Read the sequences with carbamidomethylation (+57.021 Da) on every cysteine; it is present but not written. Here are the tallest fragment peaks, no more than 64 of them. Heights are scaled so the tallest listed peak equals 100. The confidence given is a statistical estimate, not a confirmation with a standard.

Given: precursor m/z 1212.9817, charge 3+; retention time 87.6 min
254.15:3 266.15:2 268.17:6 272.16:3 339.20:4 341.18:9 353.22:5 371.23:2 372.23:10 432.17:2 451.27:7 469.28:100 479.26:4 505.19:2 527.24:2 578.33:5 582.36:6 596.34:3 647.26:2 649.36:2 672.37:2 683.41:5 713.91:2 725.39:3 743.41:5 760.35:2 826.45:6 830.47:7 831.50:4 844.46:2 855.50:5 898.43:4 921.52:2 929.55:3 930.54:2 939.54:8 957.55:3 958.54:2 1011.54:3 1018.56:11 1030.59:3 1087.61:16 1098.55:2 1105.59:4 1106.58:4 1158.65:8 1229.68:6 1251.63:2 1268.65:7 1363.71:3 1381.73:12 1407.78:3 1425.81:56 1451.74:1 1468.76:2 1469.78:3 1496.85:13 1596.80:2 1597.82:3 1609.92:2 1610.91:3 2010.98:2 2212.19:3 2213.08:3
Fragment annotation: 372.23: y4; 469.28: y5; 582.36: y6; 683.41: y7; 830.47: y8; 929.55: y9; 1030.59: y10; 1087.61: y11; 1158.65: y12; 1229.68: y13; 1425.81: y15; 1496.85: y16; 1609.92: y17; 272.16: b3; 371.23: b4; 855.50: b8; 1018.56: b9; 1105.59: b10; 1268.65: b11; 1381.73: b12; 1468.76: b13; 1596.80: b14; 1106.58: b21^2; 1407.78: y15-H2O; 254.15: b3-H2O; 353.22: b4-H2O; 1251.63: b11-NH3; 1363.71: b12-H2O; 1451.74: b13-NH3; 2010.98: b19-NH3; 266.15: internal-PPA; 268.17: internal-APV; 339.20: internal-APVA; 1610.91: y17 M+1
Peptide matches:
#1 AVTVLDKQYSYLSQSSDAALAPVAAGTVFTLPPAGK [99%]
PTMs: none | Formula: C165H262N40O52 | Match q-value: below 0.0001 | Protein match: Minor extracellular protease vpr (SMACR_06677, A0A8S8ZWB8) | Residues: 726-761 | Neutral mass: 3635.923 Da

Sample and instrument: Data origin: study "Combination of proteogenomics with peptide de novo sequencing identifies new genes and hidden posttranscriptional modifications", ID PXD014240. Organism of origin: Sordaria macrospora. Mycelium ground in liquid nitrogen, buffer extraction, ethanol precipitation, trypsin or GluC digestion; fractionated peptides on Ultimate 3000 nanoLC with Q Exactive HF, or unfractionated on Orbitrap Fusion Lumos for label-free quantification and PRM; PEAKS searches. Experimental condition: strain: R19027 (wild type); genotype: wild type; genome: PRJNA391581; material: mycelium; time: 7 days; medium: BMM liquid medium; method: trypsin digestion, pH 8. Digested with trypsin.